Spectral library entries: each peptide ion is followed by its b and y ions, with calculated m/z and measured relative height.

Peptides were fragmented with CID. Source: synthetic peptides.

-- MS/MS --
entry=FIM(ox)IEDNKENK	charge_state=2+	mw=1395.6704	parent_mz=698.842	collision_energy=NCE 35
#m/z,Relative intensity,assignment
261.156,348,y(2)
261.160,348,b(2)
316.672,5,y(5)^2
374.185,12,y(6)^2
390.198,126,y(3)
408.195,412,b(3)
495.249,29,y(8)^2
504.247,15,b(8)^2
518.293,73,y(4)
521.279,85,b(4)
568.766,999,y(9)^2
568.768,999,b(9)^2
625.308,132,y(10)^2
625.790,132,b(10)^2
632.336,467,y(5)
650.322,134,b(5)
747.363,408,y(6)
765.349,168,b(6)
876.406,602,y(7)
879.392,30,b(7)
989.490,601,y(8)
1007.487,54,b(8)
1136.525,692,y(9)
1136.529,692,b(9)
1250.572,123,b(10)

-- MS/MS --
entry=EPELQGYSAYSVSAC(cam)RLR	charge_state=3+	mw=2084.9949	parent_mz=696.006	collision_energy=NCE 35
#m/z,Relative intensity,assignment
227.103,1,b(2)
288.203,1,y(2)
338.190,118,y(5)^2
356.145,1,b(3)
381.706,3,y(6)^2
431.240,2,y(7)^2
444.304,1,y(3)
469.229,6,b(4)
474.756,9,y(8)^2
556.287,9,y(9)^2
591.806,13,y(10)^2
604.335,3,y(4)
635.322,123,y(11)^2
654.309,6,b(6)
675.372,19,y(5)
716.854,36,y(12)^2
745.364,999,y(13)^2
762.404,1,y(6)
809.394,374,y(14)^2
817.373,2,b(7)
861.472,3,y(7)
865.936,65,y(15)^2
899.907,4,b(16)^2
904.405,3,b(8)
930.457,35,y(16)^2
948.504,2,y(8)
956.449,3,b(17)^2
975.442,2,b(9)
978.983,2,y(17)^2
1111.568,1,y(9)
1138.505,1,b(10)
1182.605,1,y(10)
1225.537,1,b(11)
1489.722,1,y(13)

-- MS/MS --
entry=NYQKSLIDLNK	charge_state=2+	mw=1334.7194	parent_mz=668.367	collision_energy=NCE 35
#m/z,Relative intensity,assignment
261.156,122,y(2)
278.114,90,b(2)
358.221,4,y(6)^2
374.240,421,y(3)
401.737,3,y(7)^2
406.172,285,b(3)
424.237,3,b(7)^2
465.785,22,y(8)^2
481.751,40,b(8)^2
489.267,430,y(4)
529.814,96,y(9)^2
534.267,59,b(4)
538.293,10,b(9)^2
595.314,20,b(10)^2
602.351,281,y(5)
611.346,295,y(10)^2
621.299,79,b(5)
715.435,200,y(6)
734.383,105,b(6)
802.467,999,y(7)
847.467,268,b(7)
930.562,633,y(8)
962.494,572,b(8)
1058.620,358,y(9)
1075.578,165,b(9)
1189.621,135,b(10)
1221.684,5,y(10)

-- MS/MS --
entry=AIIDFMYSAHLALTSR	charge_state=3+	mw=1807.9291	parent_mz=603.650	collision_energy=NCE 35
#m/z,Relative intensity,assignment
175.119,2,y(1)
182.103,2,y(3)^2
185.128,23,b(2)
262.151,3,y(2)
298.213,27,b(3)
363.199,29,y(3)
399.235,39,y(7)^2
413.239,19,b(4)
434.754,34,y(8)^2
476.283,41,y(4)
478.270,53,y(9)^2
547.320,14,y(5)
559.801,123,y(10)^2
560.308,123,b(5)
575.273,38,b(10)^2
625.322,94,y(11)^2
631.816,17,b(11)^2
660.404,8,y(6)
667.334,31,b(12)^2
691.348,34,b(6)
698.856,144,y(12)^2
723.876,18,b(13)^2
756.369,333,y(13)^2
774.400,7,b(14)^2
797.463,5,y(7)
812.911,999,y(14)^2
854.412,18,b(7)
868.500,2,y(8)
869.453,1,y(15)^2
941.444,7,b(8)
955.532,5,y(9)
1012.481,14,b(9)

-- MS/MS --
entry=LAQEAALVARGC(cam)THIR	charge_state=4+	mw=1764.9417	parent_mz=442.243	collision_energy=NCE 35
#m/z,Relative intensity,assignment
142.425,5,y(3)^3
175.119,34,y(1)
176.108,4,y(4)^3
185.128,457,b(2)
213.135,41,y(3)^2
229.452,12,y(5)^3
248.459,12,y(6)^3
288.203,24,y(2)
300.492,20,y(7)^3
313.187,149,b(3)
324.172,31,y(8)^3
357.194,297,y(9)^3
372.185,43,y(6)^2
394.889,419,y(10)^3
418.568,389,y(11)^3
425.262,248,y(3)
450.235,55,y(7)^2
485.754,999,y(8)^2
493.589,62,b(14)^3
512.301,37,b(10)^2
513.267,127,b(5)
526.310,79,y(4)
535.288,988,y(9)^2
540.812,69,b(11)^2
551.627,541,y(15)^3
584.304,171,b(6)
591.830,488,y(10)^2
620.827,14,b(12)^2
627.348,351,y(11)^2
662.867,353,y(12)^2
671.351,27,b(13)^2
686.340,12,y(5)
697.388,127,b(7)
727.388,438,y(13)^2
739.880,12,b(14)^2
743.362,19,y(6)
796.422,7,b(15)^2
796.456,7,b(8)
826.936,4,y(15)^2
867.493,1,b(9)
899.463,1,y(7)
1069.568,1,y(9)
1080.616,2,b(11)

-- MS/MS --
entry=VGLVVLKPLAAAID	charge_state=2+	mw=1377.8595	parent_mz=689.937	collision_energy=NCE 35
#m/z,Relative intensity,assignment
247.129,57,y(2)
270.181,30,b(3)
318.166,27,y(3)
355.252,6,b(7)^2
369.250,84,b(4)
389.203,20,y(4)
460.240,13,y(5)
460.321,13,b(9)^2
468.318,101,b(5)
495.839,6,b(10)^2
505.816,1,y(10)^2
531.358,128,b(11)^2
555.350,1,y(11)^2
566.876,999,b(12)^2
573.324,4,y(6)
581.402,471,b(6)
623.418,706,b(13)^2
640.403,3,y(13)^2
670.377,112,y(7)
709.497,90,b(7)
798.472,147,y(8)
806.550,9,b(8)
911.556,136,y(9)
919.634,36,b(9)
990.671,65,b(10)
1010.624,94,y(10)
1061.708,143,b(11)
1109.693,15,y(11)
1132.745,497,b(12)
1222.777,1,y(12)

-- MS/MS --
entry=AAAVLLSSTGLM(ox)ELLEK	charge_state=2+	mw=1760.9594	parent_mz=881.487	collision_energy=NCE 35
#m/z,Relative intensity,assignment
276.155,55,y(2)
313.187,37,b(4)
389.239,249,y(3)
426.271,138,b(5)
502.324,90,y(4)
525.281,8,y(9)^2
539.355,238,b(6)
612.313,2,y(11)^2
626.387,218,b(7)
631.366,161,y(5)
713.419,87,b(8)
725.397,44,y(13)^2
774.931,39,y(14)^2
778.401,347,y(6)
810.450,31,y(15)^2
814.467,105,b(9)
871.488,32,b(10)
891.486,98,y(7)
948.507,999,y(8)
984.572,111,b(11)
1049.555,477,y(9)
1131.608,113,b(12)
1136.587,472,y(10)
1223.619,637,y(11)
1260.650,110,b(13)
1336.703,252,y(12)
1373.734,340,b(14)
1449.787,114,y(13)
1486.819,199,b(15)
1548.855,5,y(14)
1615.861,129,b(16)
1619.892,1,y(15)

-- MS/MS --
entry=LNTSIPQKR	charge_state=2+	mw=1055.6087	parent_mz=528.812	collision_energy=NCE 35
#m/z,Relative intensity,assignment
175.119,373,y(1)
228.134,389,b(2)
264.666,31,y(4)^2
303.214,120,y(2)
329.182,264,b(3)
364.724,47,y(6)^2
415.248,999,y(7)^2
416.214,427,b(4)
431.272,96,y(3)
441.756,62,b(8)^2
472.270,802,y(8)^2
626.351,9,b(6)
641.409,560,y(5)
728.441,955,y(6)
754.409,12,b(7)
829.489,950,y(7)
882.504,33,b(8)
943.532,58,y(8)

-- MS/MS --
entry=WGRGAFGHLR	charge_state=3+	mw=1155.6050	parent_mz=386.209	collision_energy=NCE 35
#m/z,Relative intensity,assignment
175.119,102,y(1)
213.135,233,y(3)^2
229.119,21,b(4)^2
241.645,242,y(4)^2
244.108,27,b(2)
264.638,39,b(5)^2
288.203,261,y(2)
315.180,250,y(5)^2
338.172,76,b(6)^2
400.209,30,b(3)
425.262,213,y(3)
435.212,133,b(8)^2
457.231,60,b(4)
457.259,60,y(8)^2
482.283,277,y(4)
485.770,999,y(9)^2
491.754,55,b(9)^2
528.268,76,b(5)
629.352,36,y(5)
675.336,61,b(6)
700.389,1,y(6)
732.358,78,b(7)
757.410,6,y(7)
913.511,2,y(8)

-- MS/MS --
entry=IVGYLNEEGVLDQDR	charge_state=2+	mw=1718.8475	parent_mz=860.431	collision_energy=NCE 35
#m/z,Relative intensity,assignment
270.181,30,b(3)
290.146,5,y(2)
418.204,193,y(3)
433.245,119,b(4)
466.228,3,y(8)^2
533.231,544,y(4)
546.329,106,b(5)
587.770,20,y(10)^2
644.312,71,y(11)^2
646.315,914,y(5)
660.372,72,b(6)
725.844,77,y(12)^2
745.384,329,y(6)
754.355,500,y(13)^2
789.414,140,b(7)
802.405,892,y(7)
803.889,227,y(14)^2
918.457,186,b(8)
931.448,630,y(8)
975.478,98,b(9)
1060.491,421,y(9)
1074.547,321,b(10)
1174.533,999,y(10)
1187.631,247,b(11)
1287.618,596,y(11)
1302.658,132,b(12)
1430.716,3,b(13)
1450.681,50,y(12)
1507.702,306,y(13)
1545.743,43,b(14)
1606.771,6,y(14)

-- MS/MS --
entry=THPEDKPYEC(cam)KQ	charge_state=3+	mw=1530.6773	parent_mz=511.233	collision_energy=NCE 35
#m/z,Relative intensity,assignment
147.076,12,y(1)
233.108,5,b(4)^2
239.114,999,b(2)
275.171,11,y(2)
336.167,7,b(3)
354.669,4,b(6)^2
364.158,3,y(5)^2
403.196,8,b(7)^2
412.684,145,y(6)^2
435.202,74,y(3)
465.209,27,b(4)
476.731,41,y(7)^2
484.727,26,b(8)^2
534.245,116,y(8)^2
549.249,30,b(9)^2
564.245,23,y(4)
580.236,33,b(5)
598.766,26,y(9)^2
693.311,271,b(11)^2
708.331,40,b(6)
715.822,4,y(11)^2
727.308,19,y(5)
805.384,1,b(7)
824.361,123,y(6)
952.456,40,y(7)
968.447,1,b(8)
1067.483,35,y(8)
1097.490,3,b(9)
1196.525,1,y(9)
1257.521,1,b(10)

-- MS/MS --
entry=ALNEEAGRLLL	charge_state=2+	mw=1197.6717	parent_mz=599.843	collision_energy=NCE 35
#m/z,Relative intensity,assignment
185.128,4,b(2)
245.186,63,y(2)
286.200,1,y(5)^2
299.171,10,b(3)
321.719,1,y(6)^2
358.270,24,y(3)
386.240,3,y(7)^2
421.212,88,b(8)^2
428.214,28,b(4)
477.754,542,b(9)^2
507.783,46,y(9)^2
514.371,21,y(4)
534.296,999,b(10)^2
557.257,31,b(5)
564.325,5,y(10)^2
571.393,191,y(5)
628.294,33,b(6)
642.430,77,y(6)
685.315,8,b(7)
771.472,56,y(7)
841.416,118,b(8)
900.515,22,y(8)
954.500,391,b(9)
1014.558,23,y(9)
1067.584,61,b(10)

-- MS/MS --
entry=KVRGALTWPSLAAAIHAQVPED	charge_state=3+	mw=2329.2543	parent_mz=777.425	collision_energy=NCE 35
#m/z,Relative intensity,assignment
228.171,3,b(2)
263.087,3,y(2)
313.211,1,b(6)^2
360.140,170,y(3)
363.735,1,b(7)^2
384.272,3,b(3)
398.185,1,y(7)^2
441.293,4,b(4)
459.209,24,y(4)
490.246,5,y(9)^2
505.301,2,b(9)^2
512.330,5,b(5)
525.764,4,y(10)^2
561.283,2,y(11)^2
587.267,11,y(5)
605.359,9,b(11)^2
617.825,7,y(12)^2
625.414,9,b(6)
640.877,18,b(12)^2
661.341,11,y(13)^2
676.396,19,b(13)^2
709.867,12,y(14)^2
711.914,26,b(14)^2
726.462,7,b(7)
768.456,65,b(15)^2
795.363,8,y(7)
836.986,10,b(16)^2
853.431,5,y(16)^2
872.504,8,b(17)^2
908.447,7,y(8)
912.541,8,b(8)
936.534,86,b(18)^2
945.491,4,y(18)^2
979.484,13,y(9)
986.068,999,b(19)^2
1009.594,5,b(9)
1034.594,3,b(20)^2
1050.521,10,y(10)
1096.626,4,b(10)
1099.116,5,b(21)^2
1101.587,30,y(21)^2
1121.559,4,y(11)
1209.710,3,b(11)
1234.643,2,y(12)
1280.747,1,b(12)
1321.675,1,y(13)
1351.784,1,b(13)
1418.727,2,y(14)
1422.822,1,b(14)
1872.060,1,b(18)